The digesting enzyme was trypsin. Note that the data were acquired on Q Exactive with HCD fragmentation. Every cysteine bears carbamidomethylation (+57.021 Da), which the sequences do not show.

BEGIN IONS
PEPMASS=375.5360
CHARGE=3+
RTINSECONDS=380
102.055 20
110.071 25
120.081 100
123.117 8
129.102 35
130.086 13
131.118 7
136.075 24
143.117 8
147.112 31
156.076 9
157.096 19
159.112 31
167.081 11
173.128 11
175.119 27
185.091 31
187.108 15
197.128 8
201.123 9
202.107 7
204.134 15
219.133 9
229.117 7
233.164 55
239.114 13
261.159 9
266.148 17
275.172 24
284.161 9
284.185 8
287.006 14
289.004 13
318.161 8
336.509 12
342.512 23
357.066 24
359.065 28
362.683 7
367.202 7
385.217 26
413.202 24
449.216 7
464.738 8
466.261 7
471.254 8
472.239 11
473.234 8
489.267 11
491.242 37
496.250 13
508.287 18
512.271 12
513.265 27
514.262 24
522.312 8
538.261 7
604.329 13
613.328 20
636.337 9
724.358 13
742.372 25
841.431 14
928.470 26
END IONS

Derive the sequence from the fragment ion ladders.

The neutral mass calculated from the precursor m/z 375.5360 and charge 3+ is 1123.586 Da.

y ladder, read from the C-terminal end, beginning with water plus a proton (19.018):
y1 147.112: +128.094 = K
y3 385.217: +238.105 = a gap that could be H + T
y4 514.262: +129.045 = E
y5 613.328: +99.066 = V
y6 742.372: +129.044 = E
y ion 928.470: +186.098 = a gap that could be W, or S + V
Step from the last y ion to MH+: 196.12 = a gap that could be P + V

b series, N-terminal end first, starting from the mass of a proton (1.007):
b2 197.128: +196.121 = a gap that could be P + V
b3 284.161: +87.033 = S
b5 512.271: +228.110 = a gap that could be D + L/I, or E + V, or M + P
b ion 841.431: +329.160 = an unresolved gap
Last b ion to whole peptide (MH+, less water): 265.15 = a gap that could be H + K

b 284.161 plus y 742.372 differs from the neutral mass plus two protons by 99.07 = V
b 841.431 plus y 385.217 differs from the neutral mass plus two protons by 101.05 = T
b 841.431 plus y 147.112 differs from the neutral mass plus two protons by 137.06 = H

Sequence with mass gaps: <196.121>SVEVETHK.

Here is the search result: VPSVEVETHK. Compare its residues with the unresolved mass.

VP weighs 196.121, for the gap of 196.121.
Total: 1123.587 Da calculated, 1123.586 Da from the precursor.

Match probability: 99%
Fragment matches: immonium E 102.055, immonium H 110.071, y1-H2O 129.102, y1-NH3 130.086, y1 147.112, b2 197.128, b3-H2O 266.148, b3 284.161, y9+++ 342.512, y6-H2O++ 362.683, y3 385.217, int. PSVE 413.202, y8++ 464.738, y4-H2O 496.250, b5 512.271, y9++ 513.265, y4 514.262, y5 613.328, y6-H2O 724.358, y6 742.372, b8 841.431, y8 928.470